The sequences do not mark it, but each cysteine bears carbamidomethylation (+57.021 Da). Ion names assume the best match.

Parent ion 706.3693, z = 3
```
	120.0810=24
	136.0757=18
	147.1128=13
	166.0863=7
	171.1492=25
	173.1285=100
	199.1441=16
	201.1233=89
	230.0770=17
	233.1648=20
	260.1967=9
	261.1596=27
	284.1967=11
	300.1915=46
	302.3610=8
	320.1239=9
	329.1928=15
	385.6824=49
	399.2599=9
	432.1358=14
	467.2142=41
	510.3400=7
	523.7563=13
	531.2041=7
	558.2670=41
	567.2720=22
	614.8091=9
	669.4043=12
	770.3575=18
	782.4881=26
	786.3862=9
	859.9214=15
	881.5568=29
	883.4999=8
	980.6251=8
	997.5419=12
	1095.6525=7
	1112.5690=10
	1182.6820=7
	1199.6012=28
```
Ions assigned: 120.08 = imm F, 147.11 = y1+, 171.15 = int. VV-CO, 173.13 = a2+, 199.14 = int. VV, 201.12 = b2+, 230.08 = int. DN, 260.20 = y2+, 300.19 = b3+, 320.12 = int. FGD, 399.26 = b4+, 510.34 = y4+, 786.39 = y15++, 859.92 = y16++, 883.50 = y8+, 997.54 = y9+, 1112.57 = y10+, 1199.60 = y11+
Best match: SIVVFGDSLSDNGNTTHLLK
Reliability: firm, 99%
Theoretical neutral mass: 2116.0800 Da | Error: +2.8 ppm | Share of listed intensity explained: 52% | Measured neutral mass: 2116.086 Da | Stretches of unproven order: S1-I2, G6-L9, G13-T16, H17-L18

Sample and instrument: In terms of species, the sample is from Legionella pneumophila. Proteins were digested with trypsin. The spectra come from Q Exactive, and fragmentation was by HCD.